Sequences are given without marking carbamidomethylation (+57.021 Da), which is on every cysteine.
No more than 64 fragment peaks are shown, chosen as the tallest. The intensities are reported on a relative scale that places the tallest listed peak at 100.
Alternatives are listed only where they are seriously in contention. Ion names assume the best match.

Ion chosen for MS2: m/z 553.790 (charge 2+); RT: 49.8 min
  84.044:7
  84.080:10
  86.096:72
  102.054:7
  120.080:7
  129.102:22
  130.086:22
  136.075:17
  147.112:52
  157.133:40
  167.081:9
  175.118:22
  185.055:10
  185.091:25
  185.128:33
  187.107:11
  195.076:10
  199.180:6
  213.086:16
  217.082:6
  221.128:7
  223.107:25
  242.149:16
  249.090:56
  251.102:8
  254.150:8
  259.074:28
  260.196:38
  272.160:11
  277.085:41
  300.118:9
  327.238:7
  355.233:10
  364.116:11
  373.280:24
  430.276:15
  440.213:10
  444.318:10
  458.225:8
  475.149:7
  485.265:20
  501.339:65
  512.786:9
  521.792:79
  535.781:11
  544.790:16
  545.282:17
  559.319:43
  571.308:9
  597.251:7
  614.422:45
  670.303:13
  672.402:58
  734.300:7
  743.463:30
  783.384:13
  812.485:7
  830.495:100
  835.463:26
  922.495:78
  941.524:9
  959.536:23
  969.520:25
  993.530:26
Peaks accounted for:
* 147.112 = y1
* 260.196 = y2
* 373.280 = y3
* 444.318 = y4
* 501.339 = y5
* 614.422 = y6
* 743.463 = y7
* 830.495 = y8
* 959.536 = y9
* 277.085 = b2
* 364.116 = b3
* 734.300 = b7
* 129.102 = y1-H2O
* 130.086 = y1-NH3
* 812.485 = y8-H2O
* 941.524 = y9-H2O
* 213.086 = b2-CH4SO
* 259.074 = b2-H2O
* 300.118 = b3-CH4SO
* 475.149 = b4-H2O
* 670.303 = b7-CH4SO
* 783.384 = b8-CH4SO
* 249.090 = a2
* 521.792 = precursor-CH4SO²⁺
* 544.790 = precursor-H2O²⁺
* 545.282 = precursor-NH3²⁺
* 157.133 = internal AL-CO
* 185.128 = internal AL
* 217.082 = internal ES
* 242.149 = internal LGA
* 355.233 = internal LGAL
* 84.044 = imm(E-H2O)
* 84.080 = imm(K-NH3)
* 86.096 = imm(L/I)
* 102.054 = imm(E)
Interpretation: M[Oxidation]ESELGALIK
How sure: confident, 99%
Other possibilities: none
Elemental formula: C47H83N11O17S; Monoisotopic mass: 1105.5689 Da; Explained intensity: 65%; Cleavages seen: 9 of 9; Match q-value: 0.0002; Protein: A-type ATP synthase subunit A (atpA, Q6LYE7); Residues: 577-586; Precursor neutral mass: 1105.565 Da; Order not shown by the fragments: none

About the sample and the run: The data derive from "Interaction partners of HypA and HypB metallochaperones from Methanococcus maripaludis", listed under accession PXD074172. The sample comes from Methanococcus maripaludis. Recorded for this sample: material: Strep-Tactin affinity-purified protein complexes. The proteins had been digested by trypsin. MS/MS acquired on Orbitrap Fusion Lumos.